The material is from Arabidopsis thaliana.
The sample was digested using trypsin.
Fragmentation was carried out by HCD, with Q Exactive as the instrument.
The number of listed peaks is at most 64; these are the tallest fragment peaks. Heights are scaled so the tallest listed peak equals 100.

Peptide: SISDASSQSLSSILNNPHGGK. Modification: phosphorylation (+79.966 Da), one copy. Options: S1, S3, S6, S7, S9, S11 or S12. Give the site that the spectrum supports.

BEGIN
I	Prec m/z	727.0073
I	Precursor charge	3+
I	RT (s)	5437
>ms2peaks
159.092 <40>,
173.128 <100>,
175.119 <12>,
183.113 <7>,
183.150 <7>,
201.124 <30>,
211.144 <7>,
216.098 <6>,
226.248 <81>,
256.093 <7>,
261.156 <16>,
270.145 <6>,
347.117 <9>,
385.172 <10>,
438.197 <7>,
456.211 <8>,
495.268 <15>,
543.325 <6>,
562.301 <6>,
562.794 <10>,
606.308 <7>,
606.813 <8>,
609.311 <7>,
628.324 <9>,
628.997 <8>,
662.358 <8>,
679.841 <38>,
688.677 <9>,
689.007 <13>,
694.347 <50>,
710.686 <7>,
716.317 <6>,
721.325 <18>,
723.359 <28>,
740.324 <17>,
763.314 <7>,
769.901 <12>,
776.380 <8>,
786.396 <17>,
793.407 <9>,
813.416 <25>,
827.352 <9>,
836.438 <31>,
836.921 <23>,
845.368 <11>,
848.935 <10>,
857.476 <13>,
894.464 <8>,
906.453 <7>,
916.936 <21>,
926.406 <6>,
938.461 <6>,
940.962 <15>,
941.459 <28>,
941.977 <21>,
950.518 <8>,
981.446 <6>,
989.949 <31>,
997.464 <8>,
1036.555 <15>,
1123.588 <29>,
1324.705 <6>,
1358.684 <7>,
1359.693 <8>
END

The modification is assigned to S3: SIS[Phospho]DASSQSLSSILNNPHGGK. b2 at 201.124 and y19^2 at 989.949: consistent with S3, not with S1. The evidence from y16^2 at 813.416, y17^2 at 848.935 and y18^2 at 906.453 fits S3 and not S6. Modification at S3 explains y15^2 at 769.901, y16^2 at 813.416 and y17^2 at 848.935; modification at S7 does not.

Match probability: 99%
Marked peaks: a2 173.128, precursor-98^3 694.347, y19^2 989.949, y8 836.438, b2 201.124, y11 1123.588, y19-98^2 M+1 941.459, y7 723.359, y16^2 813.416, precursor-17^3 721.325, y3 261.156, y10 1036.555, y19-98^2 940.962, y5 495.268, y15^2 769.901, b9-98 845.368, b4-98 385.172, y17^2 848.935, b5-98 456.211, y13^2 662.358, b14-98 M+1 1359.693, y6 609.311, b14-98 1358.684, y18^2 906.453, b2-18 183.113, b3-98 270.145, int SQ 216.098, y11^2 562.301